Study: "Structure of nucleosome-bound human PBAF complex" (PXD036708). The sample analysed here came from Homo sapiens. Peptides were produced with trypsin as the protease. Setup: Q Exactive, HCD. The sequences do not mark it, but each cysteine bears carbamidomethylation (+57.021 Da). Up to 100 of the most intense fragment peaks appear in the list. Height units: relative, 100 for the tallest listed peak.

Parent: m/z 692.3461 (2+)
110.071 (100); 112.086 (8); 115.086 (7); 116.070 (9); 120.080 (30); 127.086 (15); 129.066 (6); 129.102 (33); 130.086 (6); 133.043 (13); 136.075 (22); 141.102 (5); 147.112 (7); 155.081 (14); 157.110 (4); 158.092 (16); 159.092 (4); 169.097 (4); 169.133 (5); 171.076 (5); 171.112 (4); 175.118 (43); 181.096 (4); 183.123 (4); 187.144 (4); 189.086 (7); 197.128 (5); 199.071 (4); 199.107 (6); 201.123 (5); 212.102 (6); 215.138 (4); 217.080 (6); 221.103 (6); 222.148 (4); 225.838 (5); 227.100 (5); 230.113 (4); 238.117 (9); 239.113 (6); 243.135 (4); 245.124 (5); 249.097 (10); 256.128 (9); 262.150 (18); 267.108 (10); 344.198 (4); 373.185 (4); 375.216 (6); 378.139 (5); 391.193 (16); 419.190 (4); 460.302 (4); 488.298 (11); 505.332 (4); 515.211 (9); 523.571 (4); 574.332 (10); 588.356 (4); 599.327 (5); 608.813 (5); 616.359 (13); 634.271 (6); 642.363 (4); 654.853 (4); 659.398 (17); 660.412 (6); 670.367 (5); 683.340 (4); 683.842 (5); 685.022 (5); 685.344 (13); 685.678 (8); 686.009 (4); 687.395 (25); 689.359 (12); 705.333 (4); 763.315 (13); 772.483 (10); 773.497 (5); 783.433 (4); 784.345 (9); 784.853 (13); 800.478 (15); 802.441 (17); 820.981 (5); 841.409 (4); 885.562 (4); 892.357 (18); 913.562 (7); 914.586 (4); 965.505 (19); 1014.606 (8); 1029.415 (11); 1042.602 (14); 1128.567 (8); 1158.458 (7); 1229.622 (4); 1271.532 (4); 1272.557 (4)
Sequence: GPTYYIDTNALR - 99%
Molecular formula: C62H94N16O20
Calculated monoisotopic mass: 1382.6830 Da
Precursor error: -3.9 ppm
Intensity explained: 23%
Backbone bonds with an ion: 7 of 11
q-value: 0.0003
Organism: Homo sapiens
Observed mass: 1382.678 Da
Residues the ladder does not order: G1-P2, T8-L11
Assigned peaks:
| m/z | ion |
|---|---|
| 175.12 | y1 |
| 136.08 | immonium Y |
| 965.51 | y8 |
| 802.44 | y7 |
| 158.09 | y1-NH3 |
| 127.09 | a2 |
| 155.08 | b2 |
| 689.36 | y6 |
| 574.33 | y5 |
| 238.12 | b3-H2O |
| 256.13 | b3 |
| 112.09 | immonium R-NH3 |
| 1128.57 | y9 |
| 683.84 | prec-NH3^2+ |
| 683.34 | prec-H2O^2+ |
| 1229.62 | y10 |
| 157.11 | y1-H2O |
| 419.19 | b4 |